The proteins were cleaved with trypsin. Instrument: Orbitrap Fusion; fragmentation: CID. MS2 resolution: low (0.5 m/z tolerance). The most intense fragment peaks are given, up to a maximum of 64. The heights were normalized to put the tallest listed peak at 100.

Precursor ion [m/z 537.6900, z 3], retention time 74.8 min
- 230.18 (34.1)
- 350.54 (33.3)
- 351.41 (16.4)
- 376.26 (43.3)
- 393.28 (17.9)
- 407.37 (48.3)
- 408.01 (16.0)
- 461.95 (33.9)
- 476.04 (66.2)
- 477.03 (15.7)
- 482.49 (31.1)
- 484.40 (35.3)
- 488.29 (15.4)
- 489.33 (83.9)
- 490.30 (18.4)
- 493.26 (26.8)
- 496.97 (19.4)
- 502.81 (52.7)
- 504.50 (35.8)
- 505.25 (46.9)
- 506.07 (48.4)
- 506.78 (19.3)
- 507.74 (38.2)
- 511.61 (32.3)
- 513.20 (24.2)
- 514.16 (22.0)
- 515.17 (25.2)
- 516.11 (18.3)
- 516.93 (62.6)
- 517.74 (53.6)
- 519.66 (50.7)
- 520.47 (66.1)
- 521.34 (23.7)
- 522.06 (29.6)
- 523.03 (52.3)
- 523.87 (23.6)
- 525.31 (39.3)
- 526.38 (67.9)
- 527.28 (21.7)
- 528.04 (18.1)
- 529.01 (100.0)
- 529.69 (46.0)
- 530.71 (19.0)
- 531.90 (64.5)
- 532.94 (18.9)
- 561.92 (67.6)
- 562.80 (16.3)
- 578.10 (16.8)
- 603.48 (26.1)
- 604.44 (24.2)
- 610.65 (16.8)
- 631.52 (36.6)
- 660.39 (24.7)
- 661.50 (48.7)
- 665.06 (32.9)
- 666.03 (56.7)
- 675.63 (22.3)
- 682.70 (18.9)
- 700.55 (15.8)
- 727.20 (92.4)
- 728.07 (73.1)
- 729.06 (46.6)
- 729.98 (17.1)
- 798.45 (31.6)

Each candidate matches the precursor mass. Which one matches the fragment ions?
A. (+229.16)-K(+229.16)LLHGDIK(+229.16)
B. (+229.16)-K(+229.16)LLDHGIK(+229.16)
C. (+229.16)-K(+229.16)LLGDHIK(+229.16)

Candidate A, (+229.16)-K(+229.16)LLHGDIK(+229.16). Looking at matched b and y ions, we get 12 for A, 9 for B and 9 for C.

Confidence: 99%
Fragment assignments: 376.26 [y1], 407.37 [b3^2], 476.04 [b4^2], 489.33 [y2], 490.30 [y2 iso1], 504.50 [b5^2], 513.20 [y7^2], 531.90 [precursor-18^3], 561.92 [b6^2], 661.50 [y4], 700.55 [b2], 798.45 [y5]